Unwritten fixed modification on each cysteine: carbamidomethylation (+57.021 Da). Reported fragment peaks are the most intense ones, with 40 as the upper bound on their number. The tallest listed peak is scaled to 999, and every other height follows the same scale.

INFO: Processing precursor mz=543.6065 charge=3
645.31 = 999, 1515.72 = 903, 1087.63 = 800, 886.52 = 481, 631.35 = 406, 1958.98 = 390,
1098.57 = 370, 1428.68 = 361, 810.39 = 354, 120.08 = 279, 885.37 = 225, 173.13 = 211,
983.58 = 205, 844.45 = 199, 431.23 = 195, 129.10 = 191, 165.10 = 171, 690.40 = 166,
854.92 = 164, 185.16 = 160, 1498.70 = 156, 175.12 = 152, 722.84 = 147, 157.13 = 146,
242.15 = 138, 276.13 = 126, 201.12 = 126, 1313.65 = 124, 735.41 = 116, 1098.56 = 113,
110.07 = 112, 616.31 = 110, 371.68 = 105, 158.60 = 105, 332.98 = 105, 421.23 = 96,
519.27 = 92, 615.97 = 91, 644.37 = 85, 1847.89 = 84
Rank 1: LADMHSTEISLQQR
ID confidence: 0.90
PTMs: none
Molecular formula: C67H113N21O24S
Calculated mass: 1627.7988 Da
Mass error: -0.7 ppm
Matched intensity: 26%
Bonds covered: 6 of 13
Peak assignments:
1515.72: y_13
631.35: y_5
885.37: b_8
431.23: y_3
1498.70: y_13-NH3
175.12: y_1
722.84: y_12^2
157.13: a_2
110.07: H immonium

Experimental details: The analysed material came from Homo sapiens. Conditions of this sample: strain: HCT116; material: cells; treatment: DSP crosslinking; extract: immunoprecipitation, on-bead tryptic digest. The protease here was trypsin. The instrument used was Q Exactive Plus. Charge deconvolution was applied to those fragments whose charge was readable.